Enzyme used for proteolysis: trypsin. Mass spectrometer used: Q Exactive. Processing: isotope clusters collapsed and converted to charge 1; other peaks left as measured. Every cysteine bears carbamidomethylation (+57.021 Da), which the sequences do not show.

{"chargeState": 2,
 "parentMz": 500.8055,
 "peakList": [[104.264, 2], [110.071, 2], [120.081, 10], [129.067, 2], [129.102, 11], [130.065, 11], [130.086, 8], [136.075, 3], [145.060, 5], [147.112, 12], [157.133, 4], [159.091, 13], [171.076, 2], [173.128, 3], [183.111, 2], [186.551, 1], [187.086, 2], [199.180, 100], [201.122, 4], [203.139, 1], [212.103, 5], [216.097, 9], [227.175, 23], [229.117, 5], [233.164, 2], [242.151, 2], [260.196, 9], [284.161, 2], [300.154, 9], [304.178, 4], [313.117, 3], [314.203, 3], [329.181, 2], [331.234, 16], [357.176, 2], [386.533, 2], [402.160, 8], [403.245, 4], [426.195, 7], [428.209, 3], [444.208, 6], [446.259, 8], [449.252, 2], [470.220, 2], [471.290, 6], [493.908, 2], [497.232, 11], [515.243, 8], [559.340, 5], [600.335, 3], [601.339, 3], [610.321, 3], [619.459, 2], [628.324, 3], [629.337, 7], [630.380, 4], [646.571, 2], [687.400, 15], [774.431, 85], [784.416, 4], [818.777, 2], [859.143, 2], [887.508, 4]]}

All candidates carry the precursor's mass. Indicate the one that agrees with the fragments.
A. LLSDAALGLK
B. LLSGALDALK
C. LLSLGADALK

Option B, LLSGALDALK. Series b and y, matched ions: 7 for A, 11 for B and 9 for C.

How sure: 99%
Peak assignments: 129.067: int(GA); 129.102: y1-H2O; 130.086: y1-NH3; 145.060: int(SG); 147.112: y1; 173.128: int(LS-CO); 183.111: int(LS-H2O); 199.180: a2; 201.122: int(LS); 216.097: int(SGA); 227.175: b2; 229.117: int(LD); 242.151: int(GAL); 260.196: y2; 300.154: int(ALD); 314.203: b3; 329.181: int(LSGA); 331.234: y3; 357.176: int(GALD); 446.259: y4; 559.340: y5; 630.380: y6; 687.400: y7; 774.431: y8; 887.508: y9